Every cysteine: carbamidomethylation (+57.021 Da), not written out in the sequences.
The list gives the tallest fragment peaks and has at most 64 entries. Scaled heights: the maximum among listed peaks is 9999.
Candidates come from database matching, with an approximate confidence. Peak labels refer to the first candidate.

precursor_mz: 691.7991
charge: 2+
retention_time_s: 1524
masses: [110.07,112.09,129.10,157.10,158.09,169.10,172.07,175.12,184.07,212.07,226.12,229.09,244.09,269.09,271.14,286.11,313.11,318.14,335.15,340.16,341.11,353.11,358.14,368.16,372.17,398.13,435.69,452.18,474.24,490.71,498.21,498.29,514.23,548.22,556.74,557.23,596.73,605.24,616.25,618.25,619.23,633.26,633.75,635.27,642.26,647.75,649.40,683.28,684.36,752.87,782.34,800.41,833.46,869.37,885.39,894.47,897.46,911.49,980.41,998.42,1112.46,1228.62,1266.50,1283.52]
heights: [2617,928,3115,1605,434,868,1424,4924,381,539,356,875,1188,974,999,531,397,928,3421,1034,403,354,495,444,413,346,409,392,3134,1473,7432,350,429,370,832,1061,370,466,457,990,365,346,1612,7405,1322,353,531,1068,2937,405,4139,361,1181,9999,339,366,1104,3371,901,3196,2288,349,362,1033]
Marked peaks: 110.07 imm H; 112.09 imm R-NH3; 129.10 a2; 157.10 b2; 158.09 y1-NH3; 172.07 GN internal; 175.12 y1; 229.09 NN internal; 244.09 NE internal; 271.14 b3; 286.11 GNN internal; 335.15 y2; 358.14 NNE internal; 368.16 b4-NH3; 372.17 SFH internal; 490.71 y7-H2O^2; 498.21 y3; 514.23 b5; 548.22 y8-NH3^2; 556.74 y8^2; 605.24 y9-NH3^2; 618.25 y4-NH3; 633.26 y10-H2O^2; 633.75 y10-NH3^2; 635.27 y4; 642.26 y10^2; 683.28 precursor-NH3^2; 782.34 y5; 869.37 y6; 885.39 b8; 980.41 y7-H2O; 998.42 y7; 1112.46 y8; 1266.50 y10-NH3; 1283.52 y10
Leading candidate: VGNNESFHYCR
Confidence in the match: 0.99
Monoisotopic mass: 1381.5833 Da | Bond coverage: 10 of 10 | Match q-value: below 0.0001 | Observed mass: 1381.584 Da | Stretches of unproven order: none

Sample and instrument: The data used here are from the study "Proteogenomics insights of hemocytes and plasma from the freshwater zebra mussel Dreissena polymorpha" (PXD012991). Species sampled: Dreissena polymorpha. Protein cleavage by trypsin. The experiment used Q Exactive as its mass spectrometer.